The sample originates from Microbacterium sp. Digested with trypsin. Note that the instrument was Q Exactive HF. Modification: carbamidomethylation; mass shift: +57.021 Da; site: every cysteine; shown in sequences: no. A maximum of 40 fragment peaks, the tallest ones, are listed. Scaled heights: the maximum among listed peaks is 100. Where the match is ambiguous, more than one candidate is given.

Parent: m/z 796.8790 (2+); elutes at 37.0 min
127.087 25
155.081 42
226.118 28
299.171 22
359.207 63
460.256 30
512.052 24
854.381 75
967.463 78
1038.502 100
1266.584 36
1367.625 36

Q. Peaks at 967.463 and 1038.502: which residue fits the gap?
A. Observed 71.039, residue mass 71.037, matched to alanine (A).

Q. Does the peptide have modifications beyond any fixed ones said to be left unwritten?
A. No reportable modification.

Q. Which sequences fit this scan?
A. GPATNNALCAYTPSR (very high, 99%)

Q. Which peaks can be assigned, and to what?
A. 1038.502 -> y9, 967.463 -> y8, 854.381 -> y7, 359.207 -> y3, 155.081 -> b2, 1266.584 -> y11, 1367.625 -> y12, 460.256 -> y4, 226.118 -> b3, 127.087 -> a2, 299.171 -> int(NAL)

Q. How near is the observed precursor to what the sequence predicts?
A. The calculated m/z equals 796.8779; accordingly, the error equals +1.4 ppm.